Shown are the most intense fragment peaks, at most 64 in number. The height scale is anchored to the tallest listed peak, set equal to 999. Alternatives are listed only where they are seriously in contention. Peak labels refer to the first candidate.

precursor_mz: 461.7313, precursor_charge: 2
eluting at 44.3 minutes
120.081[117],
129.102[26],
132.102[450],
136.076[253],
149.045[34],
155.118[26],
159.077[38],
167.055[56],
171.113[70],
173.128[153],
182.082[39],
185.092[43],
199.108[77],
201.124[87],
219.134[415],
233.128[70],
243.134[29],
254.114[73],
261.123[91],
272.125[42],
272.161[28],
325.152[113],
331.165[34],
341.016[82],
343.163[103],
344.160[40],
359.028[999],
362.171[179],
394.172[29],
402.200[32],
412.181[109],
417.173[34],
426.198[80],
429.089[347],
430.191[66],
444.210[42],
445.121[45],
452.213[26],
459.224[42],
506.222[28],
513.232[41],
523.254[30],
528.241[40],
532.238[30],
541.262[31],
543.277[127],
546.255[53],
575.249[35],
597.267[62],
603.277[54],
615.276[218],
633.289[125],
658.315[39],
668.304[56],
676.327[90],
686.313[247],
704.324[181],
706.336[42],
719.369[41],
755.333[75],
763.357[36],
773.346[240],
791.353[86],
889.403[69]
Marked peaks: y1 +L 132.102, y2 +S 219.134, b2 +TP 199.108, b3 +Y 362.171, b4 +P 459.224, b5 +S 546.255, b6 +S 633.289, b7 +A 704.324, b8 +S 791.353, y2-18 201.124, y3-18 272.161, y6-18 543.277, y7-18 706.336, b3-18 344.160, b5-18 528.241, b6-18 615.276, b7-18 686.313, b8-18 773.346, a2 171.113, a7 676.327, a8 763.357, SA internal 159.077, PS internal 185.092, PY-28 internal 233.128, PSS-18 internal 254.114, PY internal 261.123, PSS internal 272.125, PSSA internal 343.163, PSSAS internal 430.191, PYPSS internal 532.238, PYPSSA internal 603.277, imm Y 136.076
Call: TPYPSSASL
Confidence in the match: confident
PTMs: none; Molecular formula: C41H63N9O15; Calculated mass: 921.4444 Da; Mass error: +4.0 ppm; Explained intensity: 56%; Bonds covered: 7 of 8; From protein: Protein diaphanous homolog 3 (DIAPH3, Q9NSV4); Location: 19-27; Species: Homo sapiens; Order taken from the database: T1-P2

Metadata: The analysed material came from Homo sapiens. The sample: strain: C1R.B*35:01; material: B-lymphoblastoid cells; genotype: transfected with HLA-B*35:01; treatment: uninfected; extract: HLA class I peptides immunopurified with W6/32 antibody; fraction: pool 3. Protease treatment was omitted before the peptides were measured. Instrument used: Q Exactive.